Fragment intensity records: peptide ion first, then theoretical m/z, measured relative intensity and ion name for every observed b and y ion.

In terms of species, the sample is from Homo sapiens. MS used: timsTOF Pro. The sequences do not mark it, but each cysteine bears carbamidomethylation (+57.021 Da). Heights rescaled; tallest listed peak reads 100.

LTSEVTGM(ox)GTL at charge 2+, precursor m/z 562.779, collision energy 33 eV
494.228; 61% = y5
595.276; 41% = y6
688.351; 23% = b7
823.387; 68% = y8
892.408; 72% = b9
910.419; 100% = y9
993.456; 72% = b10
1011.466; 17% = y10

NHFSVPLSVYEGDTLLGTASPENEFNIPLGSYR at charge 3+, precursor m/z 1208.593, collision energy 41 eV
595.320; 32% = y5
692.373; 59% = y6
768.378; 63% = y13²⁺
811.894; 91% = y14²⁺
915.457; 100% = b17²⁺
926.447; 27% = y17²⁺
1001.499; 30% = b19²⁺
1045.016; 54% = b20²⁺
1613.301; 6% = y30²⁺
1622.781; 6% = y14

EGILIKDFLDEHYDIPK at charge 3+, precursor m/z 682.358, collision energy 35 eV
244.166; 87% = y2
300.155; 67% = b3
357.250; 59% = y3
413.239; 17% = b4
451.224; 76% = y7²⁺
508.738; 95% = y8²⁺
526.324; 85% = b5
565.280; 100% = y9²⁺
635.340; 44% = y5
760.375; 81% = y12²⁺
769.445; 52% = b7
772.399; 18% = y6
844.912; 79% = b14²⁺
873.459; 78% = y14²⁺
901.454; 59% = b15²⁺
916.514; 38% = b8
1016.468; 45% = y8
1029.598; 60% = b9
1144.625; 9% = b10

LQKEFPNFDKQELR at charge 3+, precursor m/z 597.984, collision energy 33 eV
288.203; 70% = y2
394.717; 50% = y6²⁺
417.246; 68% = y3
499.287; 34% = b4
525.272; 60% = y8²⁺
545.304; 36% = y4
573.799; 100% = y9²⁺
646.356; 43% = b5
647.333; 93% = y10²⁺
673.399; 51% = y5
711.854; 46% = y11²⁺
775.902; 98% = y12²⁺
788.426; 29% = y6
809.417; 34% = b13²⁺
839.931; 55% = y13²⁺
935.495; 36% = y7
1049.537; 54% = y8
1146.590; 41% = y9
1293.659; 33% = y10

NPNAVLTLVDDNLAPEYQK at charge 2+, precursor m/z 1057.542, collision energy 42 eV
397.183; 94% = b4
496.251; 49% = b5
609.336; 60% = b6
664.330; 56% = y5
710.383; 87% = b7
735.367; 42% = y6
823.467; 89% = b8
848.451; 66% = y7
922.536; 82% = b9
1192.548; 100% = y10
1291.616; 35% = y11
1618.832; 19% = y14
1676.849; 10% = b16

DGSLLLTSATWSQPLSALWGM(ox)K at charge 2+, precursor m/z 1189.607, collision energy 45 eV
351.170; 77% = y3
373.172; 56% = b4
486.256; 100% = b5
537.249; 68% = y4
599.340; 82% = b6
650.333; 81% = y5
700.388; 46% = b7
721.370; 16% = y6
787.420; 69% = b8
808.402; 73% = y7
858.457; 35% = b9
959.504; 42% = b10
1018.539; 41% = y9
1146.598; 21% = y10
1233.630; 74% = y11
1419.709; 64% = y12

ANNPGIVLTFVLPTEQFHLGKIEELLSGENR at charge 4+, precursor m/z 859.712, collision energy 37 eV
562.258; 63% = y5
567.289; 47% = b6
675.342; 81% = y6
788.426; 100% = y7
871.465; 94% = y15²⁺
1046.565; 66% = b19²⁺
1099.066; 57% = y19²⁺
1278.677; 14% = y22²⁺

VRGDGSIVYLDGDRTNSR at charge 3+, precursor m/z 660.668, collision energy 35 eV
317.175; 100% = y5²⁺
403.199; 56% = y7²⁺
477.242; 66% = y4
517.255; 41% = y9²⁺
572.279; 54% = b6
598.786; 46% = y10²⁺
648.321; 52% = y11²⁺
685.363; 48% = b7
784.431; 26% = b8
834.403; 32% = y15²⁺
862.914; 43% = y16²⁺
947.495; 45% = b9
1175.605; 38% = b11

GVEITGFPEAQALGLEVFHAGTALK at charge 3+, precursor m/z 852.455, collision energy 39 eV
286.140; 36% = b3
331.234; 38% = y3
399.224; 41% = b4
472.272; 14% = y9²⁺
500.271; 47% = b5
557.293; 44% = b6
560.340; 29% = y6
593.335; 15% = y11²⁺
697.399; 44% = y7
704.361; 28% = b7
777.936; 29% = y15²⁺
844.468; 28% = y8
877.975; 52% = y17²⁺
926.502; 28% = y18²⁺
943.536; 76% = y9
1000.036; 40% = y19²⁺
1028.547; 100% = y20²⁺
1072.579; 42% = y10
1079.071; 39% = y21²⁺
1135.613; 59% = y22²⁺
1185.663; 12% = y11
1200.134; 54% = y23²⁺
1242.684; 29% = y12

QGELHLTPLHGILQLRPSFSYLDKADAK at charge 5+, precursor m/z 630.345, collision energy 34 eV
315.130; 51% = b3
333.177; 84% = y3
404.214; 65% = y4
532.309; 45% = y5
565.273; 50% = b5
647.336; 48% = y6
678.357; 100% = b6
760.420; 33% = y7
779.405; 71% = b7
825.970; 7% = b15²⁺
869.960; 68% = y15²⁺
876.457; 7% = b8
923.483; 65% = y8
926.502; 59% = y16²⁺
1010.515; 62% = y9
1011.555; 71% = y18²⁺
1080.084; 54% = y19²⁺
1183.622; 7% = b11

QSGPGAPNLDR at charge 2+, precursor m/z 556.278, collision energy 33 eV
517.273; 79% = y4
614.326; 81% = y5
685.363; 50% = y6
742.384; 31% = y7
839.437; 9% = y8
896.458; 100% = y9
937.437; 35% = b10
983.490; 52% = y10

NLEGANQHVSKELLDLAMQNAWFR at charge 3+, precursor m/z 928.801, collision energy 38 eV
482.236; 9% = b9²⁺
508.267; 82% = y3
579.304; 49% = y4
599.278; 68% = b6
654.321; 81% = b12²⁺
693.347; 58% = y5
710.863; 100% = b13²⁺
767.405; 66% = b14²⁺
821.405; 77% = y6
824.918; 95% = b15²⁺
867.953; 97% = y14²⁺
881.460; 82% = b16²⁺
916.979; 74% = b17²⁺
952.446; 58% = y7
982.499; 27% = b18²⁺
1023.483; 29% = y8
1050.496; 55% = b10
1136.567; 90% = y9
1139.068; 52% = b21²⁺
1214.613; 79% = y21²⁺
1251.594; 83% = y10
1279.134; 70% = y22²⁺

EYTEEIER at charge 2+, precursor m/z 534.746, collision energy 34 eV
304.162; 99% = y2
417.246; 66% = y3
546.288; 80% = y4
675.331; 83% = y5
776.378; 100% = y6

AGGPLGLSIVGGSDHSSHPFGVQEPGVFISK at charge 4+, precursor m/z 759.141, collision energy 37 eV
234.145; 63% = y2
283.140; 100% = b4
347.229; 27% = y3
374.224; 51% = y7²⁺
396.224; 31% = b5
453.246; 42% = b6
494.297; 42% = y4
566.330; 37% = b7
593.366; 27% = y5
650.387; 38% = y6
702.880; 45% = y13²⁺
703.357; 58% = b16²⁺
747.440; 67% = y7
771.409; 64% = y14²⁺
858.441; 26% = y16²⁺
876.483; 61% = y8
926.971; 47% = y17²⁺
1004.541; 22% = y9
1028.000; 35% = y19²⁺
1056.511; 24% = y20²⁺
1085.022; 31% = y21²⁺
1134.556; 38% = y22²⁺
1144.059; 26% = b24²⁺
1160.631; 36% = y11
1192.585; 39% = b25²⁺
1234.614; 29% = y24²⁺